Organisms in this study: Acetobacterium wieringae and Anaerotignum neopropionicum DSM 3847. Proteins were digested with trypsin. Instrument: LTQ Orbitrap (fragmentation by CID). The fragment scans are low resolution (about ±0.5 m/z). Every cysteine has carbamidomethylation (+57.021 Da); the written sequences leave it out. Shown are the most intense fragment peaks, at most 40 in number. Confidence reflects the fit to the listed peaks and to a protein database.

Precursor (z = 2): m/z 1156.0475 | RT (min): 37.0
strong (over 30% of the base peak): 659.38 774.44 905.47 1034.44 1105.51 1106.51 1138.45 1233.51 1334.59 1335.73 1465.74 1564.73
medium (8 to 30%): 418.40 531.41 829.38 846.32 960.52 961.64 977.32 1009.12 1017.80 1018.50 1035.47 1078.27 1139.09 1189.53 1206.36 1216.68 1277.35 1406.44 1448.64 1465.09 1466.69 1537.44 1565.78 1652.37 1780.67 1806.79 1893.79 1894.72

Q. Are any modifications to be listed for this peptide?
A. No modification to report.

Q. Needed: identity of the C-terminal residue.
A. Arginine (R)

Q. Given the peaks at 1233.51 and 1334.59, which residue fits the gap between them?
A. That is a gap of 101.08, so it matches threonine (T) (residue mass 101.05).

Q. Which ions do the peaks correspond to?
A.
* 418.40 = y3
* 531.41 = y4
* 659.38 = y5
* 774.44 = y6
* 905.47 = y7
* 1034.44 = y8
* 1105.51 = y9
* 1233.51 = y10
* 1334.59 = y11
* 1465.74 = y12
* 1564.73 = y13
* 1806.79 = y15
* 1017.80 = y17++
* 846.32 = b7
* 977.32 = b8
* 1078.27 = b9
* 1206.36 = b10
* 1406.44 = b12
* 1537.44 = b13
* 1780.67 = b15
* 1893.79 = b16
* 1448.64 = y12-NH3
* 1009.12 = y17-H2O++
* 829.38 = b7-NH3
* 960.52 = b8-NH3
* 1189.53 = b10-NH3
* 1035.47 = y8 M+1
* 1106.51 = y9 M+1
* 1335.73 = y11 M+1
* 1466.69 = y12 M+1
* 1565.78 = y13 M+1
* 1894.72 = b16 M+1

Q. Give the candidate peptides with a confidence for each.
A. YILDNQVMTQAEMDQLNER 0.99

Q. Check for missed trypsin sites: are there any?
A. None.

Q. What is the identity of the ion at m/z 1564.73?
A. The m/z 1564.73 peak is y13, meaning the last 13 residues (VMTQAEMDQLNER), charge 1+.

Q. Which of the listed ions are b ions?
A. b7, b8, b9, b10, b12, b13, b15 and b16.